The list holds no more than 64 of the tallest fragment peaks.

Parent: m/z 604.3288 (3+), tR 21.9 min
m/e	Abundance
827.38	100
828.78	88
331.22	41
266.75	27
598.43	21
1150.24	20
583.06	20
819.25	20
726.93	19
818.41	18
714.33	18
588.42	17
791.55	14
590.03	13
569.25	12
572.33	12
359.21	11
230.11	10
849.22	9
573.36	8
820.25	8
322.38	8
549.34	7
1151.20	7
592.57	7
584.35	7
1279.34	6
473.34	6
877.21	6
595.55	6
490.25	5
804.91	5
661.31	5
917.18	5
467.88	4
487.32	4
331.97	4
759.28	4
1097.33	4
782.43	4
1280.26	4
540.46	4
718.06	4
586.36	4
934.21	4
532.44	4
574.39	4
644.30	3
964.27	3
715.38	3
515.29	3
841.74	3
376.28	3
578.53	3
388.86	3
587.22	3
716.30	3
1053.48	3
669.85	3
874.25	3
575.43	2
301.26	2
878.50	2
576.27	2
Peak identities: 532.44: y2, 266.75: y2(2+), 388.86: y4(2+), 467.88: y6(2+), 549.34: y7(2+), 669.85: y9(2+), 726.93: y10(2+), 359.21: b1, 473.34: b2, 714.33: b4, 819.25: b10(2+), 515.29: y2-NH3, 644.30: y3-NH3, 583.06: b3-H2O, 331.22: a1, 598.43: p-H2O(3+), 715.38: b4 13C
Plausible peptides: {"(+229.16)-ENQIYSADEK(+229.16)R": 0.99}
Elemental formula: C72[13C]8H129N19[15N]2O26 | Calculated monoisotopic mass: 1809.9627 Da | Precursor error: +1.0 ppm | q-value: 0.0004 | Precursor neutral mass: 1809.965 Da | Stretches of unproven order: Q3-I4, S6-A7, D8-E9

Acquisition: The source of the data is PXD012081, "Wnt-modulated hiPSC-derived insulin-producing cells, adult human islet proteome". This sample is of Homo sapiens origin. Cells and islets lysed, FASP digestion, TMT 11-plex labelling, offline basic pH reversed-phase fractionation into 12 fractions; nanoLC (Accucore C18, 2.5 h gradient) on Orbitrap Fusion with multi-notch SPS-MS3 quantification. Conditions of this sample: run type: fraction series; material: hiPSC-derived pancreatic endocrine cells and adult pancreatic islets (mixed in TMT pool); extract: basic pH reversed-phase peptide fraction. Digestion enzyme: trypsin. Acquisition details: instrument Orbitrap Fusion, fragmentation CID. Fragment m/z values are accurate only to about 0.5.